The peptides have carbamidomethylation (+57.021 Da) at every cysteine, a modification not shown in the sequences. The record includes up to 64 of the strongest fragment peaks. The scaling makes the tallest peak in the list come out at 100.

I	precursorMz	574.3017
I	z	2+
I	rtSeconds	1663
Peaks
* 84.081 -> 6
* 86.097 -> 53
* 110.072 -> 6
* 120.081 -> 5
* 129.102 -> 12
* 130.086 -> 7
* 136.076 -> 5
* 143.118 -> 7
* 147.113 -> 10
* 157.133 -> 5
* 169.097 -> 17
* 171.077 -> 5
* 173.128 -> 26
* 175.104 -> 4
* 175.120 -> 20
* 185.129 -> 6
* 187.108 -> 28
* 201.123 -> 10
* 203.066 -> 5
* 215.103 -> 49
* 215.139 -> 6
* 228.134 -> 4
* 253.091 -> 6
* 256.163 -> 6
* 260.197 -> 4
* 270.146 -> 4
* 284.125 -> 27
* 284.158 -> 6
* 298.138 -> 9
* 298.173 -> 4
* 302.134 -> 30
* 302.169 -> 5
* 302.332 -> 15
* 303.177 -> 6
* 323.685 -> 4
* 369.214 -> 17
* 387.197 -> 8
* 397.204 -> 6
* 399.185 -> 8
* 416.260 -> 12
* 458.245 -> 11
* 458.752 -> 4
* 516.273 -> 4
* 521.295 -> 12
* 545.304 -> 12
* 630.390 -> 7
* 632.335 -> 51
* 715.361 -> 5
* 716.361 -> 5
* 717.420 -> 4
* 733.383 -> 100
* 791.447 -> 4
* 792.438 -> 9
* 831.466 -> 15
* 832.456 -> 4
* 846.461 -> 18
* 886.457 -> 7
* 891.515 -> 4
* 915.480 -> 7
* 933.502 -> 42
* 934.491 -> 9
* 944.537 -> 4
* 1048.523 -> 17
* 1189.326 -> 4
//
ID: VDSLTSELQR
Probability correct: 99%
Mods: none
Elemental formula: C47H82N14O19
Error: +0.7 ppm
Share of listed intensity explained: 67%
Backbone bonds with an ion: 9 of 9
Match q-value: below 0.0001
Source protein: Chromosome Segregation Family protein (QR46_2645, A0A132NTF7)
Organism: Giardia duodenalis
Order not shown by the fragments: none
Assignments: 86.097 imm(L/I), 173.128 internal-SL-CO, 175.120 y1, 187.108 a2, 201.123 internal-SL, 203.066 internal-DS, 215.103 b2, 215.139 internal-LT, 284.125 b3-H2O, 284.158 internal-SLT-H2O, 302.134 b3, 302.169 internal-SLT, 303.177 y2, 397.204 b4-H2O, 416.260 y3, 458.245 y8-H2O^2+, 516.273 b5, 545.304 y4, 632.335 y5, 716.361 y6-NH3, 733.383 y6, 846.461 y7, 915.480 y8-H2O, 933.502 y8, 1048.523 y9

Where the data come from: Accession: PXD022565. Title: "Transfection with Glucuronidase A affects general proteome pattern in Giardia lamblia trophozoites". In terms of species, the sample is from Giardia duodenalis assemblage B. Conditions of this sample: strain: WBC6; material: trophozoites; genotype: wild type (untransfected); medium: modified TYI-S-33. The peptides come from proteins digested with trypsin. Note that the data were acquired on Q Exactive HF with HCD fragmentation.